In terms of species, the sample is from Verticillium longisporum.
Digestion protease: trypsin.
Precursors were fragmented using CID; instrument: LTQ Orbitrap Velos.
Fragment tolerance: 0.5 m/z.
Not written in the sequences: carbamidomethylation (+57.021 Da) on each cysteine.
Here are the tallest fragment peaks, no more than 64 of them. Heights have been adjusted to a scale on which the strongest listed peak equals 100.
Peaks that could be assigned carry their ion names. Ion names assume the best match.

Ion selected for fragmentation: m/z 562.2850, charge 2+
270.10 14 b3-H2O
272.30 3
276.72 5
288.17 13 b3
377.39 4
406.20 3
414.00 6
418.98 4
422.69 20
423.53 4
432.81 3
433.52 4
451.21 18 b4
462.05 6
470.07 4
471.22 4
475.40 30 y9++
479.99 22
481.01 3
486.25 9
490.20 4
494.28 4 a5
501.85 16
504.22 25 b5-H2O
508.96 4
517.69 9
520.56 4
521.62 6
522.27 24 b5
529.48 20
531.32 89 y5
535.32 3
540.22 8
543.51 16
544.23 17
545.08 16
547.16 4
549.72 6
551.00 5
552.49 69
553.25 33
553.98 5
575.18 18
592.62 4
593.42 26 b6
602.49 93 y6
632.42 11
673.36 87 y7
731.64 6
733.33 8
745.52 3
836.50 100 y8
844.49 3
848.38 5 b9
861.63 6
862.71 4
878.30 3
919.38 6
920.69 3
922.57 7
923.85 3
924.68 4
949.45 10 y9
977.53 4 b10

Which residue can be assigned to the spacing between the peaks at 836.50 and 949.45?
The spacing of 112.95 matches leucine or isoleucine (L/I), whose residue mass is 113.08.

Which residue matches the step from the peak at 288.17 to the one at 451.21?
With a residue mass of 163.06, tyrosine (Y) matches the gap of 163.04.

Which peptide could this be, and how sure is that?
SSIYAAPGTEK (very strong)

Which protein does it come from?
alpha-galactosidase (BN1708_001584, A0A0G4L416), residues 259 to 269; it is shared, with other genes numbering 1.

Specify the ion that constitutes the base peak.
You are looking at y8 at m/z 836.50, which corresponds to the last 8 residues (YAAPGTEK), charge 1+.

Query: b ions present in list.
b3, b4, b5, b6, b9 and b10.